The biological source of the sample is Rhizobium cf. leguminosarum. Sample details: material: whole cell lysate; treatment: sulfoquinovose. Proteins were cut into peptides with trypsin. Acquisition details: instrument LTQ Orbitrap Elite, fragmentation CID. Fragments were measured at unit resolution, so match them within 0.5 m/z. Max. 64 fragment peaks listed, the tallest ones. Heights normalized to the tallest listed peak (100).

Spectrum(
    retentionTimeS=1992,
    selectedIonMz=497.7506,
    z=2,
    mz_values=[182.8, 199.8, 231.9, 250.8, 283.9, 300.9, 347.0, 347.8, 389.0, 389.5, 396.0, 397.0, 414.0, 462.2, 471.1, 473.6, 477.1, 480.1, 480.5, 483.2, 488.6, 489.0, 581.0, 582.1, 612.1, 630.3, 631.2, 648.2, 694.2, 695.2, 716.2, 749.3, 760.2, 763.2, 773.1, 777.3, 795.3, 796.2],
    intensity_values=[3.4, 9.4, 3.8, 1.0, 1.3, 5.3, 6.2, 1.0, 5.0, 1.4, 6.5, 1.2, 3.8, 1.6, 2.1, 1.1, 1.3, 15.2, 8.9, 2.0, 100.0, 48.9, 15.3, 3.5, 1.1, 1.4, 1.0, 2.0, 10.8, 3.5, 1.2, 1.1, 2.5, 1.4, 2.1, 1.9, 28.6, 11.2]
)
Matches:
1. AQTLSFN[+0.9840]GR - 99%
Molecular formula: C42H67N13O15
Error: -1.3 ppm
Matched intensity: 69%
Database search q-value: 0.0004
Measured neutral mass: 993.487 Da
Peak assignments: y2 231.9, y3 347.0, y5 581.0, y6 694.2, y7 795.3, b2 199.8, b3 300.9, b4 414.0, b7 763.2, y7-H2O²⁺ 389.0, b2-NH3 182.8, b4-H2O 396.0, b5-H2O 483.2, parent-H2O²⁺ 488.6, y5 iso1 582.1, y6 iso1 695.2, y7 iso1 796.2